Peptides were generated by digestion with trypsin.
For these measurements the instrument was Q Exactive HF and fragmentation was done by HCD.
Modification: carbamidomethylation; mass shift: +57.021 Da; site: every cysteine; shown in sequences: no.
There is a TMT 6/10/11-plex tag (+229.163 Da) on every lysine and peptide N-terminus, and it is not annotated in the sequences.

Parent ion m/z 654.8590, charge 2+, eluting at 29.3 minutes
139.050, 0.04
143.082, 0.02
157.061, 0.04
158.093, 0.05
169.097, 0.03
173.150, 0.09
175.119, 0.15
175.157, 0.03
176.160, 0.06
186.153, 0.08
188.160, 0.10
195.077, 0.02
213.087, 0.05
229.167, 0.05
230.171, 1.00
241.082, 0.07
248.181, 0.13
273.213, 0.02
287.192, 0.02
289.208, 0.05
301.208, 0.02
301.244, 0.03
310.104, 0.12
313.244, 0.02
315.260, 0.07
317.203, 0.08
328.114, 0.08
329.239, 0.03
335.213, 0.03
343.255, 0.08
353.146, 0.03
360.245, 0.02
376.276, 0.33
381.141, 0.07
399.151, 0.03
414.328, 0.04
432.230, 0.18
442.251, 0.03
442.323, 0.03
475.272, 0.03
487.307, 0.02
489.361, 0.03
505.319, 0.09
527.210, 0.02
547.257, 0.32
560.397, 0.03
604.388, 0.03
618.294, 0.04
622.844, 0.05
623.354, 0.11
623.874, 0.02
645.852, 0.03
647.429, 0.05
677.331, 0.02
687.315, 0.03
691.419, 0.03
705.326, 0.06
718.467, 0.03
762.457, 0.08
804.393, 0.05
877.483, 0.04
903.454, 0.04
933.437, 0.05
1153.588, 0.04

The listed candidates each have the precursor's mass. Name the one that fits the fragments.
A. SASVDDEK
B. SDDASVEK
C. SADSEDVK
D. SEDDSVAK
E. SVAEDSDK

Candidate B. Series b and y, matched ions: 6 for A, 13 for B, 3 for C, 4 for D and 4 for E.

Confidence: 0.99
Ion assignments:
mz,ion
230.171,intact tag
289.208,a1
317.203,b1
376.276,y1
432.230,b2
487.307,y2-H2O
505.319,y2
547.257,b3
604.388,y3
618.294,b4
645.852,prec-H2O++
677.331,a5
687.315,b5-H2O
691.419,y4
705.326,b5
762.457,y5
804.393,b6
877.483,y6
933.437,b7